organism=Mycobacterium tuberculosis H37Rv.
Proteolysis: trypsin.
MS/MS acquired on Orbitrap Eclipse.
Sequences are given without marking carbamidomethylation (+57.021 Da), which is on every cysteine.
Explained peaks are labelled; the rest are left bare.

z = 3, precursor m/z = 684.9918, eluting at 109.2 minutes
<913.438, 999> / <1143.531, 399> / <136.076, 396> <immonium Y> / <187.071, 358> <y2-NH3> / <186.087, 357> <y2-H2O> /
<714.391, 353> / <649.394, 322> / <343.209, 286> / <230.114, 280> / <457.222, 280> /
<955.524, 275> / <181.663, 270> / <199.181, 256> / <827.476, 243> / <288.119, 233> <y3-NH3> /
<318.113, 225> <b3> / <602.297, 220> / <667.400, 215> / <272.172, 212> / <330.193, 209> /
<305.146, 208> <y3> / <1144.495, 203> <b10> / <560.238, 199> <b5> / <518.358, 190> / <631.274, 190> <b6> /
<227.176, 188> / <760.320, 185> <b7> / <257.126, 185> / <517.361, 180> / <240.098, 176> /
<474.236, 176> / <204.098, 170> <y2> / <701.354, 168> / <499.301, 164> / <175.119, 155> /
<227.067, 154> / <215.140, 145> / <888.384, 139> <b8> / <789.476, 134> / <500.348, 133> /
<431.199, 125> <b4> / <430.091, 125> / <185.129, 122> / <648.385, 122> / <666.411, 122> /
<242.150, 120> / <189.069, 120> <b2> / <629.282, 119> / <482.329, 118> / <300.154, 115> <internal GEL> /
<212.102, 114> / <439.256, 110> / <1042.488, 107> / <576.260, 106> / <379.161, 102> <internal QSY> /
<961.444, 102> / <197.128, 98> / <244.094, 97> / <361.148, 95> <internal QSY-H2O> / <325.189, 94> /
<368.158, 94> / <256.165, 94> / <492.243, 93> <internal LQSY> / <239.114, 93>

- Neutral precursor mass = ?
  The expression (m/z − 1.00728) × 3 evaluates to 2051.954 Da.

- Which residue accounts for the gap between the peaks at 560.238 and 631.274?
  The residue mass of alanine (A) is 71.037, which matches the gap of 71.036.

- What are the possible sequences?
  * MGELEAEQQQLQSYITQG 99%

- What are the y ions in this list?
  y2 and y3.